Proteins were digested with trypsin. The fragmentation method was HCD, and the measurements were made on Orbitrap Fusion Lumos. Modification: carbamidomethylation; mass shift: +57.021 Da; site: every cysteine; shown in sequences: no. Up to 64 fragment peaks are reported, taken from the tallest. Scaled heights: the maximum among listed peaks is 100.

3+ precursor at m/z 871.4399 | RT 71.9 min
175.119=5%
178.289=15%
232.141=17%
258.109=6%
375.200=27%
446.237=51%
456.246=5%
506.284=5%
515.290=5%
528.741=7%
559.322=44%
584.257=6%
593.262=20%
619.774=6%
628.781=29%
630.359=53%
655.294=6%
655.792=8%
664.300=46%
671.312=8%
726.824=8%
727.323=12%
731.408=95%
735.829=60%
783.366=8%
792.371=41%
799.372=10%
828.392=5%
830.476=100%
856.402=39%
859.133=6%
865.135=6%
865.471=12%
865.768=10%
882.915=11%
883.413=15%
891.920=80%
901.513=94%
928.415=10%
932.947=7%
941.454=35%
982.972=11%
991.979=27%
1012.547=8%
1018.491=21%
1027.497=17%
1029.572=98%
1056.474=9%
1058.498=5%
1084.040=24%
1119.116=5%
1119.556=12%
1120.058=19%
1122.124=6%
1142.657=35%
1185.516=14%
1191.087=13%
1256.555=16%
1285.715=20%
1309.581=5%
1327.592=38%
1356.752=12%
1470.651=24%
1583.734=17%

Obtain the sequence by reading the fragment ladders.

Neutral mass 2611.298 Da (precursor m/z 871.4399, 3+).

y-ion ladder, read starting at the C-terminus, from H2O plus a proton (19.018):
y1 175.119: +156.101 = R
y2 232.141: +57.022 = G
y3 375.200: +143.059 = E(+14.02)
y4 446.237: +71.037 = A
y5 559.322: +113.085 = L/I
y6 630.359: +71.037 = A
y7 731.408: +101.049 = T
y8 830.476: +99.068 = V
y9 901.513: +71.037 = A
y10 1029.572: +128.059 = Q
y11 1142.657: +113.085 = L/I
y12 1285.715: +143.058 = E(+14.02)
y13 1356.752: +71.037 = A
From the end of the y ladder to the whole peptide (MH+): 1255.55 = a stretch of undetermined residues

b ladder (N-terminus first), start = proton (1.007):
b? 671.312: +670.305 = a stretch of undetermined residues
b? 799.372: +128.060 = Q
b? 928.415: +129.043 = E
b? 1056.474: +128.059 = Q
b? 1185.516: +129.042 = E
b? 1256.555: +71.039 = A
b? 1327.592: +71.037 = A
b? 1470.651: +143.059 = E(+14.02)
b? 1583.734: +113.083 = L/I

What the steps support is (670.305 Da)QEQEAAE(me)LQAVTALAE(me)GR; they leave the rest open. Any L could be I.

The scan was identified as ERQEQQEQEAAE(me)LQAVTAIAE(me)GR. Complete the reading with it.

- ERQEQ: calculated 670.303, observed 670.305
The peptide's calculated mass is 2611.284 Da.

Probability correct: 0.90
Assignments:
y1+ 175.12
y2+ 232.14
QE internal 258.11
y3+ 375.20
y4+ 446.24
AE(me)LQ internal 456.25
y10-H2O++ 506.28
y10++ 515.29
b8++ 528.74
y5+ 559.32
b9-H2O++ 584.26
b9++ 593.26
b10-H2O++ 619.77
b10++ 628.78
y6+ 630.36
b11-H2O++ 655.29
b11-NH3++ 655.79
b11++ 664.30
b5+ 671.31
b12-H2O++ 726.82
b12-NH3++ 727.32
y7+ 731.41
b12++ 735.83
b13-H2O++ 783.37
b13++ 792.37
b6+ 799.37
y8+ 830.48
b14++ 856.40
precursor-NH3+++ 865.77
b15-H2O++ 882.92
b15-NH3++ 883.41
b15++ 891.92
y9+ 901.51
b7+ 928.42
b16-NH3++ 932.95
b16++ 941.45
b17-H2O++ 982.97
b17++ 991.98
y10-NH3+ 1012.55
b18-H2O++ 1018.49
b18++ 1027.50
y10+ 1029.57
b8+ 1056.47
b19++ 1084.04
b20++ 1119.56
b20++ 13C 1120.06
y11+ 1142.66
b9+ 1185.52
b21++ 1191.09
b10+ 1256.56
y12+ 1285.72
b11-H2O+ 1309.58
b11+ 1327.59
y13+ 1356.75
b12+ 1470.65
b13+ 1583.73